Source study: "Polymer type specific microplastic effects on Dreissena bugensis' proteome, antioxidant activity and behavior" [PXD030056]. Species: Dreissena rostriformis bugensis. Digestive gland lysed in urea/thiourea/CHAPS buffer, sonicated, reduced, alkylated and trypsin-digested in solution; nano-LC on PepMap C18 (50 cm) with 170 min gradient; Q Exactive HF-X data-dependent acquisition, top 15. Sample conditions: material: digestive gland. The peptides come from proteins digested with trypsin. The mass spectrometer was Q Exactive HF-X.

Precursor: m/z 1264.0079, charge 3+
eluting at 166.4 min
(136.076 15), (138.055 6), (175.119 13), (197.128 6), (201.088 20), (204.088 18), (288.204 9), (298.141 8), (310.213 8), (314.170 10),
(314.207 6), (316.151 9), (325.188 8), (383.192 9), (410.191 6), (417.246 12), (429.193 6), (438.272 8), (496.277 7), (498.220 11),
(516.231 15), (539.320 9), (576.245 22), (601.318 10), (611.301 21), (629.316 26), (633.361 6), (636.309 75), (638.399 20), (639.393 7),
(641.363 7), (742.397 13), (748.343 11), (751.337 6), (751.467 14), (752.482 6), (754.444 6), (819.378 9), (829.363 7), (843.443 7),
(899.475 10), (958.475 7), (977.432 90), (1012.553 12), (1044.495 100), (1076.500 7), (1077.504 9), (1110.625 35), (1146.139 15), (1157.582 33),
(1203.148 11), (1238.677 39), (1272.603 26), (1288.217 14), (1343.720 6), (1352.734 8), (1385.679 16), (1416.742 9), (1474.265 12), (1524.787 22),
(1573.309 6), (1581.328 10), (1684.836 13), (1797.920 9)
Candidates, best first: {"AELDSLLTDEQVANAPVLILGNKIDIPGAASEDEIR": "90%"}
Formula: C164H273N43O59
Mass error: +8.8 ppm
Explained intensity: 64%
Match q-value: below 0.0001
Protein match: small monomeric GTPase (DPMN_032545, A0A9D4M4X2)
Measured neutral mass: 3789.002 Da
Order not fixed by the main ion series: A1-E2, E10-Q11, P16-V17, G21-K23, P27-A29, S31-D33
Assigned peaks: 175.119 [y1 +R] | 288.204 [y2 +I] | 417.246 [y3 +E] | 748.343 [y6 +SED] | 819.378 [y7 +A] | 410.191 [y7++] | 1044.495 [y10 +PGA] | 1157.582 [y11 +I] | 1272.603 [y12 +D] | 1684.836 [y16] | 1797.920 [y17 +L] | 899.475 [y17++] | 1012.553 [y19++ +LI] | 1110.625 [y21++ +PV] | 1146.139 [y22++ +A] | 1238.677 [y24++ +AN] | 1288.217 [y25++ +V] | 1416.742 [y27++ +EQ] | 1474.265 [y28++ +D] | 1524.787 [y29++ +T] | 1581.328 [y30++ +L] | 201.088 [b2 +AE] | 314.170 [b3 +L] | 429.193 [b4 +D] | 516.231 [b5 +S] | 629.316 [b6 +L] | 742.397 [b7 +L] | 843.443 [b8 +T] | 958.475 [b9 +D] | 1385.679 [b13] | 1203.148 [b23++] | 1343.720 [y26-NH3++] | 498.220 [b5-H2O] | 611.301 [b6-H2O] | 601.318 [a6] | 197.128 [internal PV] | 298.141 [internal LDS-H2O] | 310.213 [internal PVL] | 314.207 [internal SLL] | 316.151 [internal LDS] | 383.192 [internal DIPG]